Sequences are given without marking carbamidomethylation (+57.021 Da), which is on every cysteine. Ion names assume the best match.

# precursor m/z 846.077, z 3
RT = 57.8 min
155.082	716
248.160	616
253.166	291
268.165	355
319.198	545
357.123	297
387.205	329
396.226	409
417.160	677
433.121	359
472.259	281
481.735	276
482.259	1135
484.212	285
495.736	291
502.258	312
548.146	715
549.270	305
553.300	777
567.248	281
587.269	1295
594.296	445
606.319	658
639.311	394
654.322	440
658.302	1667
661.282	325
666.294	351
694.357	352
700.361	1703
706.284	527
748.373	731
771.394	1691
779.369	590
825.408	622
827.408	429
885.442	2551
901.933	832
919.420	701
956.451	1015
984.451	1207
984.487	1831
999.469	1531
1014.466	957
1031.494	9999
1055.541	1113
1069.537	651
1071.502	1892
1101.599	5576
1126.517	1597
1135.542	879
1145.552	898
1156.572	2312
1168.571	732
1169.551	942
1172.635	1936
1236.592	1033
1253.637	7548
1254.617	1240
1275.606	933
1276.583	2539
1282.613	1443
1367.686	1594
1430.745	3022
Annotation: {"248.16": "y2 +TK", "319.20": "y3 +A", "482.26": "y4 +Y", "553.30": "y5 +A", "700.36": "y6 +F", "771.39": "y7 +A", "885.44": "y8 +N", "1254.62": "y12", "155.08": "b2 +GP", "268.17": "b3 +L", "396.23": "b4 +Q", "984.45": "b9", "549.27": "b10^2 +L", "1168.57": "b11 +A", "1282.61": "b12 +N", "1236.59": "y12-H2O", "1126.52": "y21-NH3^2", "606.32": "b6-NH3", "484.21": "b9-NH3^2", "956.45": "a9"}
Candidates:
#1 GPLQNLSDHLANPGTNNAFAYATK, carrying a sodium ion in place of a proton (+21.982 Da) at an undetermined site (confidence 90%)
Protein: Chlorophyll a-b binding protein, chloroplastic (LhcII-4, Q93VE0)
Protein positions: 229-252
Neutral mass: 2535.209 Da

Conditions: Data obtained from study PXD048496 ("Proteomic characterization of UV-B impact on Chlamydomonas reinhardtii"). This sample is of Chlamydomonas reinhardtii origin. Sample details: material: cells, membrane-enriched pellet; treatment: control (UV-B blocked); time: 16 h; medium: High Salt Medium. Digestion enzyme: trypsin. These spectra were measured on Q Exactive HF.